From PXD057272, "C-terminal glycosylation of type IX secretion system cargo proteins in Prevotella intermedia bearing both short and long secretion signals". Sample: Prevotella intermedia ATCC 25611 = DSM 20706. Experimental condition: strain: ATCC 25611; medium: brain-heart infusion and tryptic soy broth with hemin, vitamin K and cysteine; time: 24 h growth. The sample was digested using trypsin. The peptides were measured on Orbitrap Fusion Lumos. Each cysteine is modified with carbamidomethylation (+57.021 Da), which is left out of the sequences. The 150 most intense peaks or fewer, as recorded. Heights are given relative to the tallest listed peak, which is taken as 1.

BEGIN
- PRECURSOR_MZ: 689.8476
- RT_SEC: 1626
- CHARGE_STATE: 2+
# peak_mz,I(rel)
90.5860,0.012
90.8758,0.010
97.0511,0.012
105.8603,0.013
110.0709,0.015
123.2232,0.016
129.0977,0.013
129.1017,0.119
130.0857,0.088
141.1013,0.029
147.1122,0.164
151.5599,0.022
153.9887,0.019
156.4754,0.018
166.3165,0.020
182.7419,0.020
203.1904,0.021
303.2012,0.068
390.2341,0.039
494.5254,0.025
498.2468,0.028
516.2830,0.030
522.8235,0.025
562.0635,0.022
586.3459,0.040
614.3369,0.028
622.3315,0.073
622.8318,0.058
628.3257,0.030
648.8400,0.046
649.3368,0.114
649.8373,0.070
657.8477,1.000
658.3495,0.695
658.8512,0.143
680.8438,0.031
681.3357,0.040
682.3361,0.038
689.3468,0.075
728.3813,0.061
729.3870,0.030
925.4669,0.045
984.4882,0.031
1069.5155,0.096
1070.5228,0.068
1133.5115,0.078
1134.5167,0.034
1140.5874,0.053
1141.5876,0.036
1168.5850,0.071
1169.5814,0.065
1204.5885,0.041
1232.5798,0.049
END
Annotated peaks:
147.1122: y1+
303.2012: y3+
390.2341: y4+
614.3369: b5+
728.3813: b6+
1133.5115: b10+
1232.5798: b11+
129.1017: y1-H2O+
130.0857: y1-NH3+
925.4669: b8-CH4SO+
1069.5155: b10-CH4SO+
1168.5850: b11-CH4SO+
586.3459: a5+
1204.5885: a11+
657.8477: precursor-CH4SO++
680.8438: precursor-H2O++
681.3357: precursor-NH3++
658.3495: precursor-CH4SO++ 13C
658.8512: precursor-CH4SO++ 13C2
729.3870: b6+ 13C
1070.5228: b10-CH4SO+ 13C
1134.5167: b10+ 13C
1169.5814: b11-CH4SO+ 13C
Top candidate: [+26.0157]-RGINFNM[+15.9949]NSGVK
P(correct): 0.75
Measured neutral mass: 1377.681 Da